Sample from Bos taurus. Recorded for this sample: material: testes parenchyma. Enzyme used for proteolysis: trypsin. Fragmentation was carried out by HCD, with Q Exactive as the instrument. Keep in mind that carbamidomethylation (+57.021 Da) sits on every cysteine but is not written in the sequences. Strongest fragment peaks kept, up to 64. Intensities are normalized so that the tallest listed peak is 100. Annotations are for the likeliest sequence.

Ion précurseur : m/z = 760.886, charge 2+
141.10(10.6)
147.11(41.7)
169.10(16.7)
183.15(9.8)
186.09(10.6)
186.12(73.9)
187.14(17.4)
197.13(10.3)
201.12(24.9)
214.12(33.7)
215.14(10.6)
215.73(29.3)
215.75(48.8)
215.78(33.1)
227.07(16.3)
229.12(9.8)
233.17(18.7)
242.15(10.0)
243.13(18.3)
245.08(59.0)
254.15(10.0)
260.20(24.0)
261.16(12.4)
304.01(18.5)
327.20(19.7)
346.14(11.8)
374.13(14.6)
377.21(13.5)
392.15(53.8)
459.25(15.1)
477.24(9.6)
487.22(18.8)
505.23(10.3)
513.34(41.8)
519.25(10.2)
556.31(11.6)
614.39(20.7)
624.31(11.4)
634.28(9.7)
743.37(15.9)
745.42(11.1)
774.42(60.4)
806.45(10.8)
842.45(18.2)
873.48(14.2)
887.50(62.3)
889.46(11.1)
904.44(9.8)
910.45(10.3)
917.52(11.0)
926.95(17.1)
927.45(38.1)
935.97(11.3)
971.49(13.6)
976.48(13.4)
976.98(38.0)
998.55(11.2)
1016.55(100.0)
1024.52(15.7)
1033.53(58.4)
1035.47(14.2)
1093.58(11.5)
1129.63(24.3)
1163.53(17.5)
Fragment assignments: 147.11 y1, 260.20 y2, 513.34 y5, 614.39 y6, 774.42 y7, 887.50 y8, 1016.55 y9, 1129.63 y10, 245.08 b2, 392.15 b3, 505.23 b4, 998.55 y9-H2O, 556.31 y10-H2O(2+), 227.07 b2-H2O, 374.13 b3-H2O, 487.22 b4-H2O, 477.24 a4, 254.15 internal PGV
Possible peptides:
1. EDFIELCTPGVIK, probability 99%
Modified residues: only the fixed ones
Matched intensity: 40%
Bonds covered: 9 of 12
Residues whose order the peaks leave open: E1-D2, P9-V11